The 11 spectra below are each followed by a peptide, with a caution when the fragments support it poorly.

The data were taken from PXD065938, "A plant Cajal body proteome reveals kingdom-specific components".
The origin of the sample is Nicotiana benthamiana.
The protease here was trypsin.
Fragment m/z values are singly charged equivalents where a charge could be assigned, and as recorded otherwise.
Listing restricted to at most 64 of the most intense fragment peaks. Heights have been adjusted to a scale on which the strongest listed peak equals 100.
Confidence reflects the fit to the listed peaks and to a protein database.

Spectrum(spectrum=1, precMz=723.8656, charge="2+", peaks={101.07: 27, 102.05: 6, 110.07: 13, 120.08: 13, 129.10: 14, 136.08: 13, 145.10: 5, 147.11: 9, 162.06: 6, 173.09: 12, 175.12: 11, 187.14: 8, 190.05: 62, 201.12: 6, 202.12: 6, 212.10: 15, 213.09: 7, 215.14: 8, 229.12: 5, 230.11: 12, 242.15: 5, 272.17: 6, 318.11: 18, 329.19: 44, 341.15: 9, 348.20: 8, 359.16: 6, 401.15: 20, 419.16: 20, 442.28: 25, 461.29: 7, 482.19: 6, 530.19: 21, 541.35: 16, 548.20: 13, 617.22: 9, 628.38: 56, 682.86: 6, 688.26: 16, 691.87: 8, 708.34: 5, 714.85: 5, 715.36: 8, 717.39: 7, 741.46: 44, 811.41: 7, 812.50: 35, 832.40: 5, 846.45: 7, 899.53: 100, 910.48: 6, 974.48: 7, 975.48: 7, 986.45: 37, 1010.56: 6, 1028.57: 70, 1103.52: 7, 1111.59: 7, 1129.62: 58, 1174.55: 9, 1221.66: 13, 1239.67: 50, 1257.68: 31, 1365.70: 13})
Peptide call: TAVAEYAIAM[Oxidation]SFR isolated at M+1 (uncertain, 60%); or MFDGPLAIC[Carbamidomethyl]LGPR (outside chance, 10%)
Another sequence also explains some of the peaks.
Marked peaks for the leading candidate:
  102.05 immonium E
  120.08 immonium F
  136.08 immonium Y
  145.10 a2
  173.09 b2
  175.12 y1
  811.41 y7
  910.48 y8-CH4SO
  974.48 y8
  975.48 y8 13C
  1103.52 y9
  1174.55 y10

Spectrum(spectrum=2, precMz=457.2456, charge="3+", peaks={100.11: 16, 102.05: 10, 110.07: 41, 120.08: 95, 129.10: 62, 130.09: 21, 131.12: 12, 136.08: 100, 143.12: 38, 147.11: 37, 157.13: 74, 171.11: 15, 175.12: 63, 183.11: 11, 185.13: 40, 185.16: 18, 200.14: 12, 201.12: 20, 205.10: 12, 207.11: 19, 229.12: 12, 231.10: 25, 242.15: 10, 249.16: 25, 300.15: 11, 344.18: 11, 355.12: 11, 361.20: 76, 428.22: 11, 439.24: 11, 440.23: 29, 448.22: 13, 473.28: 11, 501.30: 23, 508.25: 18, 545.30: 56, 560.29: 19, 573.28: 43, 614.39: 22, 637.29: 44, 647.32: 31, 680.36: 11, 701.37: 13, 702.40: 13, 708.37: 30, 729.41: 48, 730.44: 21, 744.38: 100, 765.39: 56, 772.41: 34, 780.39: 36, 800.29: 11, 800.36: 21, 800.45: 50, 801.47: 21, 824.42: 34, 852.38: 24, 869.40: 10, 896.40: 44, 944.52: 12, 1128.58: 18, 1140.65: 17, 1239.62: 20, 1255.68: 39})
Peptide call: IQENIAKPDWR (secure, 99%)
Matched intensity: 16%; Backbone bonds with an ion: 6 of 10; Cleavage: one end was not made by the enzyme
Marked peaks:
  102.05 immonium E
  175.12 y1
  242.15 b2
  361.20 y2
  439.24 b8-NH3 2+
  573.28 y4
  701.37 y5
  772.41 y6
  1128.58 y9
  1239.62 y10-NH3

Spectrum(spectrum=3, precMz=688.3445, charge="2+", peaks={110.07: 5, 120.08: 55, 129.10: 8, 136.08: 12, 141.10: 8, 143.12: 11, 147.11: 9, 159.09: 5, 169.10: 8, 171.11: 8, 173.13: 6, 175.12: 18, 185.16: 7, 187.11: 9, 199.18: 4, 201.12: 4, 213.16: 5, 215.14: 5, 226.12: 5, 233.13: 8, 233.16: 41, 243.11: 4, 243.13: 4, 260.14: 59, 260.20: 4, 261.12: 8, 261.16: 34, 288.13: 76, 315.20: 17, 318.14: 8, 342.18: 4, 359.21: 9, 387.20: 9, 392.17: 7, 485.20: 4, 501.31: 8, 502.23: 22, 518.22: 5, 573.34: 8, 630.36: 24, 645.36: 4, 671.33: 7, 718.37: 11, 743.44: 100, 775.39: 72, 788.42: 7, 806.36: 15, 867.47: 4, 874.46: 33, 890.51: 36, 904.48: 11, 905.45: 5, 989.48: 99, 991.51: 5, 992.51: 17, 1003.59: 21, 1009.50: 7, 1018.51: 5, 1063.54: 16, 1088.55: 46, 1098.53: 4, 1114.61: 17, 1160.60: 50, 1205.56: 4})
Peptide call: [Delta:H(2)C(2)]-NFVDVGGGVLGC[Carbamidomethyl]R (favoured, 75%)
Marked peaks:
  120.08 immonium F
  143.12 internal LG-CO
  171.11 internal LG
  175.12 y1
  185.16 internal VL-CO
  213.16 internal VL
  260.14 a2
  288.13 b2
  359.21 a3
  387.20 b3
  392.17 y3
  485.20 b4-NH3
  502.23 b4
  718.37 y7
  775.39 y8
  874.46 y9
  989.48 y10
  1088.55 y11

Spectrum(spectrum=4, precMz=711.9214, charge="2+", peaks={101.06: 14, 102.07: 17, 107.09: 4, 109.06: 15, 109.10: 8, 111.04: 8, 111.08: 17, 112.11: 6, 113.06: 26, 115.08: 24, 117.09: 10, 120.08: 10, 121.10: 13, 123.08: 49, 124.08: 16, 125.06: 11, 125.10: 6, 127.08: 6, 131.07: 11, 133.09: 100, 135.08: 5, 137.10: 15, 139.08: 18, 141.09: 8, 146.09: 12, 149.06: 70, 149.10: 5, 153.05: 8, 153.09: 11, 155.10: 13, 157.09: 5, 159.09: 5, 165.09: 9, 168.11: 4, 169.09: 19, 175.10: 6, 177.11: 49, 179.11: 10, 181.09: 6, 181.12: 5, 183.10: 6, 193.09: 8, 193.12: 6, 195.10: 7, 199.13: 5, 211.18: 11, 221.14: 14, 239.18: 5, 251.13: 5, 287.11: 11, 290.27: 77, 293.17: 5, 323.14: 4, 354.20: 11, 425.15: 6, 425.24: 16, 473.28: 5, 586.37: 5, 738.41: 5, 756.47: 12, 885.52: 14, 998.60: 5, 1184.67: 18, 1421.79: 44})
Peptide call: [Delta:H(2)C(2)]-VLDALEAVLGQLR (outside chance, 35%)
Marked peaks:
  211.18 a2
  239.18 b2
  354.20 b3
  425.24 b4
  473.28 y4
  586.37 y5
  738.41 b7
  756.47 y7
  885.52 y8
  998.60 y9
  1184.67 y11

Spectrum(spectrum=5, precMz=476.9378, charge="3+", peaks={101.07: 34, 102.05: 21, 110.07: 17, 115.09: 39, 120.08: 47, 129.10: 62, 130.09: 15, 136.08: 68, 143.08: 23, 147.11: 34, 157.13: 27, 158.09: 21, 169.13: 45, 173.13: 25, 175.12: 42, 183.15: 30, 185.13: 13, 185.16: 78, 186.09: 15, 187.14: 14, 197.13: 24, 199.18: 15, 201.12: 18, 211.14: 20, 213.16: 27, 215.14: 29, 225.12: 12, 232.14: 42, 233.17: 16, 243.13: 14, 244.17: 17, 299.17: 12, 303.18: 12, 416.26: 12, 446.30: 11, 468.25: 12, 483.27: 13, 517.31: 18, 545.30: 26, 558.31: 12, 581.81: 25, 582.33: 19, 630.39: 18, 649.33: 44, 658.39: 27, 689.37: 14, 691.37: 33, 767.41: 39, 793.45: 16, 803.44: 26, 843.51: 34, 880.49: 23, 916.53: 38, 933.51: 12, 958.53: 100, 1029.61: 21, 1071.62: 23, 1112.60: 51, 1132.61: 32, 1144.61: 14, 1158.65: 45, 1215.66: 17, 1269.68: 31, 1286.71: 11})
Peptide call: AAQSLN[Deamidated]GKLEIAGR (uncertain, 50%); or AAQSLNGKLEIAGR isolated at M+1 (uncertain, 40%)
Deamidation and a 13C precursor both add about 1 Da.
Marked peaks for the leading candidate:
  101.07 immonium Q
  102.05 immonium E
  115.09 a2
  143.08 b2
  158.09 y1-NH3
  175.12 y1
  232.14 y2
  303.18 y3
  416.26 y4
  545.30 y5
  658.39 y6
  843.51 y8
  958.53 y9
  1071.62 y10
  1158.65 y11
  1269.68 y12-NH3
  1286.71 y12

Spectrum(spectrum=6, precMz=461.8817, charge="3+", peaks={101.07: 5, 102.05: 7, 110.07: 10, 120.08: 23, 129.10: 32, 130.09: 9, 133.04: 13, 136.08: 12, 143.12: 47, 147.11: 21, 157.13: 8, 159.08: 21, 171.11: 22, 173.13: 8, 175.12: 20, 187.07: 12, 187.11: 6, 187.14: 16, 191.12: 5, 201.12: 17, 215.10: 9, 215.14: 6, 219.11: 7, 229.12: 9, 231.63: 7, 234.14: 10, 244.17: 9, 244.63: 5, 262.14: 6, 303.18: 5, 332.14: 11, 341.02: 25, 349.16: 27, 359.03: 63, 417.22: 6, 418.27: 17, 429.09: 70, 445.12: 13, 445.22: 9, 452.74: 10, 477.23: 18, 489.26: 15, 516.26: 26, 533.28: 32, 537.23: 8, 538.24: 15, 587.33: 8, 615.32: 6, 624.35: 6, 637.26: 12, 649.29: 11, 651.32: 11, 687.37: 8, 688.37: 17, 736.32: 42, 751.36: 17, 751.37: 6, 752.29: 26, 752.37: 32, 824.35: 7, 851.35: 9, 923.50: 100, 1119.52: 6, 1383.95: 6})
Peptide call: [Delta:H(2)C(2)]-QGHIAVDC[Carbamidomethyl]TNDK (favoured, 65%)
Marked peaks:
  101.07 immonium Q
  110.07 immonium H
  129.10 y1-H2O
  130.09 y1-NH3
  133.04 immonium C(cam)
  147.11 y1
  231.63 b4 2+
  262.14 y2
  332.14 b3-NH3
  349.16 b3
  445.22 b4-NH3
  477.23 y4
  516.26 b5-NH3
  533.28 b5
  615.32 b6-NH3
  637.26 y5
  752.29 y6
  851.35 y7

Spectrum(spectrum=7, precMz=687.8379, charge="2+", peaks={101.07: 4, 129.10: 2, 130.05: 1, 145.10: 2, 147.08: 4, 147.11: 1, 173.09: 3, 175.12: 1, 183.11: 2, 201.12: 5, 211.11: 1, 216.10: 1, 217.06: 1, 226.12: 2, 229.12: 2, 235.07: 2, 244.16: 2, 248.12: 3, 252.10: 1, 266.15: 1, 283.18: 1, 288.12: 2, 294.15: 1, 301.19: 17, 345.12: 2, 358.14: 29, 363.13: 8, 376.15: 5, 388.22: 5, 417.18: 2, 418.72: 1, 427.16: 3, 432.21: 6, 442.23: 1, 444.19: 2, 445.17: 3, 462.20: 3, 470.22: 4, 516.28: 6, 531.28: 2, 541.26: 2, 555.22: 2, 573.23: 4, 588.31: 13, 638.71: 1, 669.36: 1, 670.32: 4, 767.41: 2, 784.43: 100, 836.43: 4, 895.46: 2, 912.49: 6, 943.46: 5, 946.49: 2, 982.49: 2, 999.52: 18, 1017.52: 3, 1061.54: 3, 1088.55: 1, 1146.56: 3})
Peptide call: EVM[Oxidation]SQPVRPSTQ (secure, 99%)
Matched intensity: 73%; Backbone bonds with an ion: 8 of 11; Cleavage: one end was not made by the enzyme
Marked peaks:
  101.07 immonium Q
  130.05 y1-NH3
  147.08 y1
  201.12 a2
  211.11 b2-H2O
  216.10 internal SQ
  217.06 internal M[Oxidation]S-H2O
  226.12 internal QP
  229.12 b2
  235.07 internal M[Oxidation]S
  248.12 y2
  345.12 internal M[Oxidation]SQ-H2O
  358.14 b3-H2O
  363.13 internal M[Oxidation]SQ
  376.15 b3
  432.21 y4
  445.17 b4-H2O
  462.20 internal VM[Oxidation]SQ
  573.23 b5-H2O
  588.31 y5
  767.41 y7-NH3
  784.43 y7
  895.46 y8-NH3
  912.49 y8
  943.46 b8
  982.49 y9-NH3
  999.52 y9
  1146.56 y10

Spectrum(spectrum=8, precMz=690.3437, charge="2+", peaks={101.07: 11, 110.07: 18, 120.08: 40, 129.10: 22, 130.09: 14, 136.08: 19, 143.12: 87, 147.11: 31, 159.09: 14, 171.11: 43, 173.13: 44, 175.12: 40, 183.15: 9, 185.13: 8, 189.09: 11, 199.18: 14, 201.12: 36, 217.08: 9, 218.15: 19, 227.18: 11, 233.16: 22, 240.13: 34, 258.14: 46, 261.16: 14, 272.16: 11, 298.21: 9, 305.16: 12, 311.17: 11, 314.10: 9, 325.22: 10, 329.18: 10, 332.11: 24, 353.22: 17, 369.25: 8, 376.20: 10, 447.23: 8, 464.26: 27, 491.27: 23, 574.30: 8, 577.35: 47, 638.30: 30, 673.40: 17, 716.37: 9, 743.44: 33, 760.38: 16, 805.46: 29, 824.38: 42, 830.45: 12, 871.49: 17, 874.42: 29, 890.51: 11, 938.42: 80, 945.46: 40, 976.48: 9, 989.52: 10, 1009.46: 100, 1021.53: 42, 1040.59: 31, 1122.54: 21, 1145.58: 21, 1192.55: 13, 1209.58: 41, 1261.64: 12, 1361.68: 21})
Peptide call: [Acetyl]-KSAADM[Oxidation]TTVLER (outside chance, 25%)
Marked peaks:
  143.12 a1
  171.11 b1
  175.12 y1
  240.13 b2-H2O
  258.14 b2
  311.17 b3-H2O
  329.18 b3
  1122.54 y10
  1145.58 y11-CH4SO
  1192.55 y11-NH3
  1209.58 y11

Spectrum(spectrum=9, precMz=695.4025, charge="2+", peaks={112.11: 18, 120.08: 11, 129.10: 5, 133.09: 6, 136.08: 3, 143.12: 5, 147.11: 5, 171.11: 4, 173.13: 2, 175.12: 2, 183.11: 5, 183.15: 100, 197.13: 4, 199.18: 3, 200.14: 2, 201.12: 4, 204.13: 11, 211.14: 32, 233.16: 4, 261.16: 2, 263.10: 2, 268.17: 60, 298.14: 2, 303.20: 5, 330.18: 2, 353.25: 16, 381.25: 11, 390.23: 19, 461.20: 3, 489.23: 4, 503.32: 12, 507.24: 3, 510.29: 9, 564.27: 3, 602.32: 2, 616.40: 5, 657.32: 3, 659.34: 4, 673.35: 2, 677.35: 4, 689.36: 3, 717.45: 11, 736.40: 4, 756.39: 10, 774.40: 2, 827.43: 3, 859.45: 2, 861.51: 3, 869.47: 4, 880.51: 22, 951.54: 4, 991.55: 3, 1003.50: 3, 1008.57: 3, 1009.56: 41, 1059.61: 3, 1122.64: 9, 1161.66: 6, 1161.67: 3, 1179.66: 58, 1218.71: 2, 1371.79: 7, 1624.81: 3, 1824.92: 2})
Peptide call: [Delta:H(2)C(2)]-ALGIEYTIISVGK (favoured, 80%)
Marked peaks:
  129.10 y1-H2O
  136.08 immonium Y
  143.12 internal LG-CO
  147.11 y1
  171.11 internal LG
  173.13 internal IS-CO
  183.11 internal IS-H2O
  183.15 a2
  201.12 internal IS
  204.13 y2
  211.14 b2
  268.17 b3
  303.20 y3
  353.25 a4
  381.25 b4
  390.23 y4
  503.32 y5
  507.24 internal IEYT
  510.29 b5
  616.40 y6
  673.35 b6
  717.45 y7
  756.39 b7-H2O
  774.40 b7
  869.47 b8-H2O
  880.51 y8
  991.55 y9-H2O
  1009.56 y9
  1122.64 y10
  1161.66 y11-H2O
  1179.66 y11

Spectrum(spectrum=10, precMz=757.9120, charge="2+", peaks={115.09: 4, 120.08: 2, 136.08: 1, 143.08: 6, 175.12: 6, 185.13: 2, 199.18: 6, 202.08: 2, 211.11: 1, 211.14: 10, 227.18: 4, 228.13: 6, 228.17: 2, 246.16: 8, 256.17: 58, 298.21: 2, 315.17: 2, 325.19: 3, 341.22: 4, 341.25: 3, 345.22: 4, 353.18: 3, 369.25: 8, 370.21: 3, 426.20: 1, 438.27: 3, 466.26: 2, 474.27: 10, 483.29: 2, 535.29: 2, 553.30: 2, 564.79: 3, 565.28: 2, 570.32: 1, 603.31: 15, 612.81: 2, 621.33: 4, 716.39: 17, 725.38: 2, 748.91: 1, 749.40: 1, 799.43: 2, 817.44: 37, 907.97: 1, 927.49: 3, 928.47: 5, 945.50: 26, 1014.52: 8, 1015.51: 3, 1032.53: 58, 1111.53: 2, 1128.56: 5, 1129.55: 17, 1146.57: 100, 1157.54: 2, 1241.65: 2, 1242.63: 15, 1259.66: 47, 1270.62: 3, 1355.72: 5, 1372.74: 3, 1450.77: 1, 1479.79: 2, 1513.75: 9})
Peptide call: none found

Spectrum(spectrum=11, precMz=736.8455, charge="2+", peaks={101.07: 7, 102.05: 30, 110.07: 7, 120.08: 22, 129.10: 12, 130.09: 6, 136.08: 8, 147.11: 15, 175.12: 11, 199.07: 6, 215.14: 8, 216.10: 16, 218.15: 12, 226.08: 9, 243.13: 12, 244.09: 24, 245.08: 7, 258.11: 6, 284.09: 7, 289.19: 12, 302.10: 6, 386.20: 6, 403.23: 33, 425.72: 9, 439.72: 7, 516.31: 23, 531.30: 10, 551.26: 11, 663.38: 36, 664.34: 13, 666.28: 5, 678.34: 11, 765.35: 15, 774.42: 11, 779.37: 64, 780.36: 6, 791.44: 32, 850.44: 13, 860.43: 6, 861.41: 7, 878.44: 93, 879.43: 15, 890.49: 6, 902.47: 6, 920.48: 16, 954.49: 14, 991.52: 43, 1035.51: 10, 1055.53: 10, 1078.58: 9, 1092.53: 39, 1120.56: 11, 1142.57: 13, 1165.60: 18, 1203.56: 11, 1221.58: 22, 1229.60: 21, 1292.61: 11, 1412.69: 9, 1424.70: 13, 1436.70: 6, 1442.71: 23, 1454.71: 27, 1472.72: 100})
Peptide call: NESSTYLM[Oxidation]GWLR (secure, 98%)
Matched intensity: 18%; Backbone bonds with an ion: 7 of 11; Cleavage: one end was not made by the enzyme
Marked peaks:
  102.05 immonium E
  136.08 immonium Y
  175.12 y1
  216.10 a2
  226.08 b2-H2O
  244.09 b2
  531.30 y4
  678.34 y5
  890.49 y7-CH4SO
  954.49 y7
  1055.53 y8
  1142.57 y9
  1165.60 y10-CH4SO
  1229.60 y10